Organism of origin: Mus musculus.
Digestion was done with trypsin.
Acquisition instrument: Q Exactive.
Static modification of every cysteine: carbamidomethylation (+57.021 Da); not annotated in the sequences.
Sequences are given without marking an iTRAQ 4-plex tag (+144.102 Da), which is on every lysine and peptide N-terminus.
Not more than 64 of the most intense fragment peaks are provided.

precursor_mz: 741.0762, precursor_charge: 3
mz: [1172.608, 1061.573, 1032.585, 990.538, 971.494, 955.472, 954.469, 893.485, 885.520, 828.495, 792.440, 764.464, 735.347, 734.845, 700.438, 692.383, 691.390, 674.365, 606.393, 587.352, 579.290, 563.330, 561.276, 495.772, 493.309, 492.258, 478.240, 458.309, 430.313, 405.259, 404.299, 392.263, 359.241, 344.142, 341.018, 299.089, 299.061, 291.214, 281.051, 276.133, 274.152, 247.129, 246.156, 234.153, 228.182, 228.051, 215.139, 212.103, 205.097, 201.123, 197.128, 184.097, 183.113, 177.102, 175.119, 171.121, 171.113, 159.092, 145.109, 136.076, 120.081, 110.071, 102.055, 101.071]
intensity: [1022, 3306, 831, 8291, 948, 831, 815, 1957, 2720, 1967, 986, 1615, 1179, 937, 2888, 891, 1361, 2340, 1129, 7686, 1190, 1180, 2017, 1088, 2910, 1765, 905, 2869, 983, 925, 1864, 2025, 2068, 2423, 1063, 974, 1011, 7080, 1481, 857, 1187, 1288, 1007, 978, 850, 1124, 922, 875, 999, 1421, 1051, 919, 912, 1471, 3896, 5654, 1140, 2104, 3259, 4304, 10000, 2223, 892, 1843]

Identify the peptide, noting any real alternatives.
TLVELQGFQAPTTQGAFLR
Match probability: 0.99
Alternative assignments: n/a

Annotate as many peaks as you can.
120.081,F immonium
990.538,y9
587.352,b4
175.119,y1
1061.573,y10
145.109,intact tag
700.438,b5
458.309,b3
885.520,b7
674.365,y6-NH3
359.241,b2
828.495,b6
893.485,y8
101.071,Q immonium
177.102,int. GF-CO
691.390,y6
563.330,y5
495.772,y9++
1172.608,y11-NH3
246.156,b1
205.097,int. GF
792.440,y7
430.313,a3
102.055,E immonium
276.133,int. FQ
1032.585,b8

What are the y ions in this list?
y1, y5, y6, y7, y8, y9 and y10.

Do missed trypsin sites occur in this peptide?
No missed cleavages.